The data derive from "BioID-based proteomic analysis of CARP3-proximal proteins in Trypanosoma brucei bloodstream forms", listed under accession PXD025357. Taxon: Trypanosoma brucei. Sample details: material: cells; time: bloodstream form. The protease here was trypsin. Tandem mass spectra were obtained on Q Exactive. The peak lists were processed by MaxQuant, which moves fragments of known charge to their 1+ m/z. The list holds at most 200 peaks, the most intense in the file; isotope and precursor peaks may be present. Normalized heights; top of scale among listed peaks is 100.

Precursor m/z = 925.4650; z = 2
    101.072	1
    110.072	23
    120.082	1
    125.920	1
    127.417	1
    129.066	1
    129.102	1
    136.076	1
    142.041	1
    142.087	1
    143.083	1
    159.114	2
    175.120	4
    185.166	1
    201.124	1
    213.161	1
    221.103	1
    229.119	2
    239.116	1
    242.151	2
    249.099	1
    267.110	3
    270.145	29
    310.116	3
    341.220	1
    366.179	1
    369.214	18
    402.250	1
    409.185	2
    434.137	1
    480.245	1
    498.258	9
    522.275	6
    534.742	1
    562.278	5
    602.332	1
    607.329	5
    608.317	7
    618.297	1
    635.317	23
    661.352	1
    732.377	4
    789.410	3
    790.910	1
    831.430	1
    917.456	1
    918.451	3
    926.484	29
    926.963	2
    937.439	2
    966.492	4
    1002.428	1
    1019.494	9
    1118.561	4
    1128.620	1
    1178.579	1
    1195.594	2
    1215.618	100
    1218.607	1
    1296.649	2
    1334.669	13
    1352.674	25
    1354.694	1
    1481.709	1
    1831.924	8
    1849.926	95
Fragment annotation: y(1) 175.120; y(3) 402.250; y(4) 562.278; y(5) 661.352; y(6) 789.410; y(7) 918.451; y(8) 1019.494; y(9) 1118.561; y(10) 1215.618; y(10) 2+ 608.317; y(11) 1352.674; y(12) 1481.709; y(13) 2+ 790.910; b(1) 142.087; b(2) 270.145; b(3) 369.214; b(4) 498.258; b(5) 635.317; b(6) 732.377; b(7) 831.430; y(11)-H2O 1334.669; b(4)-H2O 480.245; b(5)-NH3 618.297; a(2) 242.151; a(3) 341.220; parent 1849.926; int. VT 201.124; int. VE 229.119; int. EH-CO 239.116; int. EH-H2O 249.099; int. EH 267.110; int. VEH 366.179; immonium Q 101.072; immonium H 110.072
Best hit: (fo)-LQVEHPVTEQVC(cam)QVR - 0.90
Mods: formylation on the N-terminus and carbamidomethylation on C12 | Chemical formula: C78H128N24O26S | Share of listed intensity explained: 82% | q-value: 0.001 | Protein's organism: Trypanosoma brucei | Measured neutral mass: 1848.915 Da